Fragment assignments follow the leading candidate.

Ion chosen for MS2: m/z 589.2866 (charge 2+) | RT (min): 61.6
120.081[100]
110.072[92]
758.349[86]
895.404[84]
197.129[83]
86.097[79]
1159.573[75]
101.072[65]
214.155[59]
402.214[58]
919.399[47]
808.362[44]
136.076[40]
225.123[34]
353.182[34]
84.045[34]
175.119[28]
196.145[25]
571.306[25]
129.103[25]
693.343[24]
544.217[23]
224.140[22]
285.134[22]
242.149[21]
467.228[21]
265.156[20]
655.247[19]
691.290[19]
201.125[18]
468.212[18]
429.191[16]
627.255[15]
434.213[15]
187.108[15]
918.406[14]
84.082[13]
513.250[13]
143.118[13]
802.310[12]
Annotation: 265.156: y2; 402.214: y3; 693.343: y5; 808.362: y6; 242.149: b2; 513.250: y4-NH3; 918.406: y7-H2O; 919.399: y7-NH3; 224.140: b2-H2O; 225.123: b2-NH3; 353.182: b3-NH3; 467.228: b4-H2O; 468.212: b4-NH3; 758.349: b6-H2O; 895.404: b7-H2O; 101.072: a1; 214.155: a2; 285.134: HF internal; 429.191: YQH internal; 544.217: DYQH internal; 84.045: imm(Q-NH3); 86.097: imm(L/I); 110.072: imm(H); 120.081: imm(F); 136.076: imm(Y)
Likeliest peptide: QLQDYQHFV (99%)
Modified residues: none; Theoretical neutral mass: 1176.5564 Da; Precursor error: +1.9 ppm; Observed mass: 1176.559 Da; Order not shown by the fragments: Q1-L2, Y5-Q6, F8-V9

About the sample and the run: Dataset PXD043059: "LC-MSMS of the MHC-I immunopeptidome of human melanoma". Sample organism: Homo sapiens. The sample: extract: MHC class I immunoprecipitated peptides. Protease treatment was omitted before the peptides were measured. The measurements were made on orbitrap.